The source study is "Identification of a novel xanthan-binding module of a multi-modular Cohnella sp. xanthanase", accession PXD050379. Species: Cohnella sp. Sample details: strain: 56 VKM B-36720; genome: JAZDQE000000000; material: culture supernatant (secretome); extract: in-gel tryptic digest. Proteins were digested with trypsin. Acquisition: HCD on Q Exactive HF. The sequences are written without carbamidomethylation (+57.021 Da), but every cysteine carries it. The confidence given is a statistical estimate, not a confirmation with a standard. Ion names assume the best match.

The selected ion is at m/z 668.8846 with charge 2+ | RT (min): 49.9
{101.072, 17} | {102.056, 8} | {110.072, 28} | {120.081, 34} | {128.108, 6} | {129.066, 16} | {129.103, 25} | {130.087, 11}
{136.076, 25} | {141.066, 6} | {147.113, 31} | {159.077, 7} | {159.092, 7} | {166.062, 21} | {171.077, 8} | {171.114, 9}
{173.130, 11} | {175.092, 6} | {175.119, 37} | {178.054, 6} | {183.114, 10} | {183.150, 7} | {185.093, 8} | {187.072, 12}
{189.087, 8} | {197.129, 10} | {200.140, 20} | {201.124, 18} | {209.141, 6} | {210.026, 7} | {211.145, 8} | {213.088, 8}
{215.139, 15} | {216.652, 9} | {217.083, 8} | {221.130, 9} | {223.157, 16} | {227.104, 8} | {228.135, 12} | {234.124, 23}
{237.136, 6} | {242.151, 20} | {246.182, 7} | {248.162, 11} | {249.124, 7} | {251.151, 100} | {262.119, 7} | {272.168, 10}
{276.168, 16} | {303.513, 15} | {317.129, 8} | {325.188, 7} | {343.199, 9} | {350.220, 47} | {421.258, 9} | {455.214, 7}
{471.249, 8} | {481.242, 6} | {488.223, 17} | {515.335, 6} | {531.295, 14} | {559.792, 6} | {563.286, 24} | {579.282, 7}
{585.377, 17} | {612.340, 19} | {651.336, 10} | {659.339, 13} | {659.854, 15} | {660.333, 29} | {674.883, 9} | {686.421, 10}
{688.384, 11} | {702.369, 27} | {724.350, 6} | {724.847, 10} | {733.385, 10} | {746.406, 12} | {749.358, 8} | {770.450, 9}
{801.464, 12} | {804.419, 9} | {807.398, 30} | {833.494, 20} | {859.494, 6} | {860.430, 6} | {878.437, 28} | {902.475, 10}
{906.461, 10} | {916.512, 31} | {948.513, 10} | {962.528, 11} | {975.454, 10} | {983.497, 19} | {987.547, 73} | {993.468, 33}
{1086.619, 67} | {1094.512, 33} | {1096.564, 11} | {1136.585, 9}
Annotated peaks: 102.06 [immonium E], 110.07 [immonium H], 175.12 [y1], 223.16 [a2], 228.14 [VAG internal], 242.15 [AGI internal], 251.15 [b2], 276.17 [y2], 350.22 [b3], 421.26 [b4], 471.25 [EVLE internal], 612.34 [y11++], 746.41 [y6], 801.46 [b8-H2O], 859.49 [y7], 916.51 [y8], 987.55 [y9], 1086.62 [y10]
Putative peptide: LHVAGIEVLETR 0.99
Molecular formula: C59H101N17O18
Precursor error: +2.7 ppm
Intensity explained: 33%
Backbone bonds with an ion: 8 of 11
Measured neutral mass: 1335.755 Da